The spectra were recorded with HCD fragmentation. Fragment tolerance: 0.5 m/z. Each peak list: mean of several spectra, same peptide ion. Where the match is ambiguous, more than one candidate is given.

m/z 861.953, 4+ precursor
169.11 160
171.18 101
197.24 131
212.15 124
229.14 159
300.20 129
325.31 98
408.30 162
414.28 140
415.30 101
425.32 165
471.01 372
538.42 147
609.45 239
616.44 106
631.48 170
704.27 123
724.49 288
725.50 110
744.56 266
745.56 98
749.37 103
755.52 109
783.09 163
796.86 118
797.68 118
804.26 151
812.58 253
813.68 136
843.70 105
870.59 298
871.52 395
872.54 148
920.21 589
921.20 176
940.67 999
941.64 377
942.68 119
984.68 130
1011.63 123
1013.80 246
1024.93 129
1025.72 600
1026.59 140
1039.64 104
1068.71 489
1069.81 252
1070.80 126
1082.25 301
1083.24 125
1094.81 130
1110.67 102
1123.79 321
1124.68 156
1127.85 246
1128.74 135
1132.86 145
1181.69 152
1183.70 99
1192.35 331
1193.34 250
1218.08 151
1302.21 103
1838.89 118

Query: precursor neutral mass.
The m/z less the proton mass (1.00728), all multiplied by 4, is 3443.783 Da.

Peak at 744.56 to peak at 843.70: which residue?
gap=99.14; residue=valine (V); residue mass=99.07

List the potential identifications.
LGADWLHMDIMDGHFVPNLTIGAPVIQSLRK [99%]

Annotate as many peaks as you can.
171.18 [b2] | 471.01 [y8²⁺] | 631.48 [y5] | 744.56 [y6] | 745.56 [y6 M+1] | 755.52 [y14²⁺ or b20³⁺] | 796.86 [b14²⁺ or y22-H2O³⁺] | 804.26 [y15²⁺] | 843.70 [y7] | 870.59 [b15²⁺] | 920.21 [b16²⁺] | 940.67 [y8] | 941.64 [y8 M+1] | 1011.63 [y9] | 1025.72 [b18²⁺] | 1039.64 [b9] | 1068.71 [y10] | 1069.81 [y10 M+1] | 1123.79 [b20-H2O²⁺] | 1132.86 [b20²⁺] | 1181.69 [y11] | 1218.08 [b22²⁺] | 1838.89 [b16]